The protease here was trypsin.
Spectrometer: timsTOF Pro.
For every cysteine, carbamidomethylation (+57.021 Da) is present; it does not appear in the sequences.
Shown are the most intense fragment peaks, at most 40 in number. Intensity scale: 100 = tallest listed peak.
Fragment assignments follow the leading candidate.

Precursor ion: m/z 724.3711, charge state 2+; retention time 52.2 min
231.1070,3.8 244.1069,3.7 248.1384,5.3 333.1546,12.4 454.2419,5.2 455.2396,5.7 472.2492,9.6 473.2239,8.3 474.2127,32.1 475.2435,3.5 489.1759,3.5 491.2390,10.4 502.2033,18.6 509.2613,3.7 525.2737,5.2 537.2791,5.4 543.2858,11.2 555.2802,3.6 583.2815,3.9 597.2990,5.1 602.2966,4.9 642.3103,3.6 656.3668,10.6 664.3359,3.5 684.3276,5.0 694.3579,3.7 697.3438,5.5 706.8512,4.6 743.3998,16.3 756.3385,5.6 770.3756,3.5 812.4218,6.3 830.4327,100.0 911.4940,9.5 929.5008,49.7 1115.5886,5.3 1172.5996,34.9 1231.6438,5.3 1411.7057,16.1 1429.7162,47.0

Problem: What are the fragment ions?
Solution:
mz,ion
244.11,internal GW
248.14,a2
333.15,b3
454.24,y4-H2O
472.25,y4
502.20,b4-NH3
525.27,y5-H2O
543.29,y5
642.31,b12-H2O++
656.37,y6
743.40,y7
812.42,y8-H2O
830.43,y8
911.49,y9-H2O
929.50,y9
1115.59,y10
1172.60,y11

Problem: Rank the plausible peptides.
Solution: QFGWVSSLASHTK 0.99

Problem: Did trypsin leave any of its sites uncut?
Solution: No.

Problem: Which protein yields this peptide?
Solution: Clusterin (A0A8C1ZYW0, Cyprinus carpio), residues 375 to 387; the same sequence is also encoded elsewhere (other genes: 4).

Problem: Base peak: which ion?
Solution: The ion y8 accounts for m/z 830.4327: the last 8 residues (SSLASHTK), charge 1+.

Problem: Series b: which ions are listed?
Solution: b3.